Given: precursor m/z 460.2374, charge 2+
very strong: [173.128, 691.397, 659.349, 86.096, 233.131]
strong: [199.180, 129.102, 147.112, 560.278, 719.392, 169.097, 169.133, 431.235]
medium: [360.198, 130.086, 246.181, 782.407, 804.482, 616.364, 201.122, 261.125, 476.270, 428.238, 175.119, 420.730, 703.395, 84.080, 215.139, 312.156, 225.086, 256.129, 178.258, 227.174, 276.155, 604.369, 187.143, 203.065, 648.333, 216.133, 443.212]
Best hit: M(+15.99)IVEAANR
P(correct): 0.99
PTMs: oxidation on M1
Elemental formula: C37H66N12O13S
Calculated mass: 918.4593 Da
Mass error: +1.0 ppm
Bond coverage: 5 of 7
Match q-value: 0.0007
Precursor neutral mass: 918.460 Da
Annotated peaks:
y1: 175.119
y4: 431.235
y6: 659.349
b2: 261.125
b3: 360.198
b5: 560.278
a2: 233.131
prec-CH4SO(2+): 428.238
L/I immonium: 86.096

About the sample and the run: The sample: organism: Saccharomyces cerevisiae. Protease used: trypsin. The peptide ions were fragmented by HCD.